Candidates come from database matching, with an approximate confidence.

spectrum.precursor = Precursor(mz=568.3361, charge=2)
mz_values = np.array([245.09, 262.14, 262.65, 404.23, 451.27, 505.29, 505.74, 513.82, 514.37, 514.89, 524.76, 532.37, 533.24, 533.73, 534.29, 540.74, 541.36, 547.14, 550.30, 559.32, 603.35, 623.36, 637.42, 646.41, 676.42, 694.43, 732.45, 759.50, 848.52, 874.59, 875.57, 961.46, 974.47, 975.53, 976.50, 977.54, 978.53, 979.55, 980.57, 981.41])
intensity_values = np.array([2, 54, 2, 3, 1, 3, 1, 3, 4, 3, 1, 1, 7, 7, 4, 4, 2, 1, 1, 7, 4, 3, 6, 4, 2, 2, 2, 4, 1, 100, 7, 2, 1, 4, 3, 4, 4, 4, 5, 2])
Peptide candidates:
  [TMTpro]-VEILDSR	high, 99%
Explained intensity: 71% | Bonds covered: 6 of 6 | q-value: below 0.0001 | Neutral mass: 1134.658 Da | Residues the ladder does not order: none
Ion assignments: {"245.09": "y2-NH3", "262.14": "y2", "404.23": "b1", "505.29": "a2", "533.24": "b2", "559.32": "prec-H2O²⁺", "603.35": "y5", "646.41": "b3", "759.50": "b4", "874.59": "b5", "875.57": "b5 iso1", "961.46": "b6"}

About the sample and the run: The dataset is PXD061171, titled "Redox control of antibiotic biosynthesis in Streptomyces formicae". Organism: Streptomyces formicae. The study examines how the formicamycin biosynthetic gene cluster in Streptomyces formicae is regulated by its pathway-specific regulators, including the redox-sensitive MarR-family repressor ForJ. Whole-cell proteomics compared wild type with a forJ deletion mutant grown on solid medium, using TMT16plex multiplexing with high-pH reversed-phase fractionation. Sample conditions: material: whole-cell biomass; medium: SFM agar; time: 5 days growth. Peptides were generated by digestion with trypsin. Measured on Orbitrap Eclipse (CID). Fragments were measured at unit resolution, so match them within 0.5 m/z.